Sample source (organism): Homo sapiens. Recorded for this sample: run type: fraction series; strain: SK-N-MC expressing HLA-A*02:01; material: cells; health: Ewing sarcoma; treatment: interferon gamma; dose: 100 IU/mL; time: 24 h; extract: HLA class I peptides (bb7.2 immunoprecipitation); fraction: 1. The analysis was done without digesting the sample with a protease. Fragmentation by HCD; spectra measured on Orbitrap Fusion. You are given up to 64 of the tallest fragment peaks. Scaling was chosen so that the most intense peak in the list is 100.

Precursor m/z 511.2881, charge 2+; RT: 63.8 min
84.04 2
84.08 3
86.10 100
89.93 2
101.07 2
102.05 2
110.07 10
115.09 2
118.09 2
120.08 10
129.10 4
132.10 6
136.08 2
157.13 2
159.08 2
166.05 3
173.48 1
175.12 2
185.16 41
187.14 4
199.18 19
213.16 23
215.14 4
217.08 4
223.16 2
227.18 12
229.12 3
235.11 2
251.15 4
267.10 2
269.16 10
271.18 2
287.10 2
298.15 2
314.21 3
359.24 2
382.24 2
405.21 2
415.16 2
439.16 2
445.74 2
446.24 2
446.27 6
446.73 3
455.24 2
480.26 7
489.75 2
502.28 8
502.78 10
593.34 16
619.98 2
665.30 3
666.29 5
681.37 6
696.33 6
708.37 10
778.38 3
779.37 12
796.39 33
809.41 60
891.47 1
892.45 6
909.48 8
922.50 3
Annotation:
| m/z | ion |
|---|---|
| 132.10 | y1 |
| 359.24 | y3 |
| 446.27 | y4 |
| 593.34 | y5 |
| 708.37 | y6 |
| 809.41 | y7 |
| 405.21 | y7^2+ |
| 922.50 | y8 |
| 213.16 | b2 |
| 314.21 | b3 |
| 445.74 | b8^2+ |
| 271.18 | y2-17 |
| 185.16 | a2 |
| 502.28 | precursor-18^2+ |
| 159.08 | int. SA |
| 187.14 | int. IT-28 |
| 215.14 | int. IT |
| 217.08 | int. TD |
| 235.11 | int. FS |
| 86.10 | immonium L/I |
| 120.08 | immonium F |
| 502.78 | precursor-18^2+ M+1 |
Best match: VITDFSARI
Certainty: 0.99
Molecular formula: C46H76N12O14
Calculated monoisotopic mass: 1020.5604 Da
Share of listed intensity explained: 61%
Bonds covered: 7 of 8
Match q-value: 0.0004
Species: Homo sapiens
Order not fixed by the main ion series: A7-R8
Another precursor seems to contribute: ILDGNQLHI/2 at m/z 511.79, with b2 227.18, y2 269.16, y3 382.24, y6 681.37, y7 796.39, b8 891.47, y8 909.48